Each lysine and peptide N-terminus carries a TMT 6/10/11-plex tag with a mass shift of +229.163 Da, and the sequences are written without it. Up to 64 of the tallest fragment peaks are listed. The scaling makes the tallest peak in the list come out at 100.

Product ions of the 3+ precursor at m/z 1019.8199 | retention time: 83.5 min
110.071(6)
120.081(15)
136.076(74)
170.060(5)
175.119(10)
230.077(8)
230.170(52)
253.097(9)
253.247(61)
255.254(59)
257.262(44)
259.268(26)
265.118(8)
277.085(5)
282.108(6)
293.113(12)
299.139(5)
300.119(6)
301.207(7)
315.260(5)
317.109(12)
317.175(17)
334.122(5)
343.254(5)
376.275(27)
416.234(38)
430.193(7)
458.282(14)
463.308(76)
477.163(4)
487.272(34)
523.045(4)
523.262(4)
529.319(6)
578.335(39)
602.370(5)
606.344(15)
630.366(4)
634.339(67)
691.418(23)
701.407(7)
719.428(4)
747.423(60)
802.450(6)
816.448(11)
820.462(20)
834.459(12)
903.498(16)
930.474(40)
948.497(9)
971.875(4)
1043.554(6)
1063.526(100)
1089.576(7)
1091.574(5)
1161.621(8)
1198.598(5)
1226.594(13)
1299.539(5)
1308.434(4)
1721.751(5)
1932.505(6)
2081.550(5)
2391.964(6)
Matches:
- ADAFLSNDYYESDIAWM[+15.9949]ELDSK 99%
Modifications: oxidation on M17
Formula: C131[13C]8H203N27[15N]2O46S
Explained intensity: 66%
Source protein: Nudix hydrolase 3 (KIW84_040839, A0A9D4X8K8)
Taxon: Pisum sativum
Precursor neutral mass: 3056.438 Da
Residues whose order the peaks leave open: Y10-M17
Fragment ions:
110.071(6) ?
120.081(15) imm. F
136.076(74) imm. Y
170.060(5) ?
175.119(10) ?
230.077(8) int ND
230.170(52) tag ion
253.097(9) ?
253.247(61) ?
255.254(59) ?
257.262(44) ?
259.268(26) ?
265.118(8) int YE-CO
277.085(5) int M[+15.9949]E
282.108(6) ?
293.113(12) int YE
299.139(5) ?
300.119(6) ?
301.207(7) b1
315.260(5) ?
317.109(12) int SND
317.175(17) ?
334.122(5) int WM[+15.9949]
343.254(5) ?
376.275(27) y1
416.234(38) b2
430.193(7) int LSND
458.282(14) ?
463.308(76) y2
477.163(4) ?
487.272(34) b3
523.045(4) ?
523.262(4) ?
529.319(6) ?
578.335(39) y3
602.370(5) ?
606.344(15) a4
630.366(4) ?
634.339(67) b4
691.418(23) y4
701.407(7) ?
719.428(4) a5
747.423(60) b5
802.450(6) y5-H2O
816.448(11) b6-H2O
820.462(20) y5
834.459(12) b6
903.498(16) y6-CH4SO
930.474(40) ?
948.497(9) b7
971.875(4) ?
1043.554(6) ?
1063.526(100) b8
1089.576(7) y7-CH4SO
1091.574(5) ?
1161.621(8) ?
1198.598(5) a9
1226.594(13) b9
1299.539(5) ?
1308.434(4) ?
1721.751(5) ?
1932.505(6) ?
2081.550(5) ?
2391.964(6) ?

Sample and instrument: The sample material stems from Lathyrus oleraceus subsp. oleraceus. Conditions of this sample: material: seed protein isolate. Digestion enzyme: trypsin. Source instrument: Q Exactive.